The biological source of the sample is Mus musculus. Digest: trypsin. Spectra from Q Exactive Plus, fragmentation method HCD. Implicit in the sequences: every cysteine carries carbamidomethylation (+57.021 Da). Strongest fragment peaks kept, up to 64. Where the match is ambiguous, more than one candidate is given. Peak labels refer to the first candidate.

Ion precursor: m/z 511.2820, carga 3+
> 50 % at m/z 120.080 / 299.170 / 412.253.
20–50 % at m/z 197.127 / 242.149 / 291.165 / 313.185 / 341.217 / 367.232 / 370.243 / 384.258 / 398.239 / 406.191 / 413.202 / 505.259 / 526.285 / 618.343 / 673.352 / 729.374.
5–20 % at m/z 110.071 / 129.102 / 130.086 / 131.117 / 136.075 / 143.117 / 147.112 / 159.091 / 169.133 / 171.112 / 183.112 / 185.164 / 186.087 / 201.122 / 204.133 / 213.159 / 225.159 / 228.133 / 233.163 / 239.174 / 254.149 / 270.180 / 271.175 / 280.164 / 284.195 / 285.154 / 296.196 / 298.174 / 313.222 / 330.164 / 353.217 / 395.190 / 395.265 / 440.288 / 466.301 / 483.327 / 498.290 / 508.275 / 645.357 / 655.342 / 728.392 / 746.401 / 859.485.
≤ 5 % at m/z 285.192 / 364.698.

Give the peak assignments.
imm(F) at 120.080 | b4 at 413.202 | y6 at 618.343 | y3 at 291.165 | y4 at 406.191 | internal-LQ at 242.149 | y5 at 505.259 | b5 at 526.285 | y7-NH3 at 729.374 | b6 at 673.352 | internal-QLV at 341.217 | b2 at 197.127 | y1-H2O at 129.102 | a2 at 169.133 | a5 at 498.290 | y2 at 204.133 | internal-LV-CO at 185.164 | b3 at 298.174 | y1 at 147.112 | y7 at 746.401 | internal-LV at 213.159 | a6 at 645.357 | internal-TDL at 330.164 | a3 at 270.180 | b4-H2O at 395.190 | y7-H2O at 728.392 | y1-NH3 at 130.086 | y8 at 859.485 | internal-VT at 201.122 | b3-H2O at 280.164 | b5-H2O at 508.275 | b6-H2O at 655.342 | internal-VT-H2O at 183.112 | y7-H2O 2+ at 364.698

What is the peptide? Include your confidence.
  PVTDLFLQLVDSGK (prob. 99%)

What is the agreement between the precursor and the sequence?
Error -3.4 ppm vs. calculated m/z 511.2837.

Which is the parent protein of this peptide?
Leucine-rich PPR motif-containing protein, mitochondrial (Lrpprc, Q6PB66), residues 1251 to 1264.

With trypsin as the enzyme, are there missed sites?
No, none.

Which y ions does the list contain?
y1, y2, y3, y4, y5, y6, y7 and y8.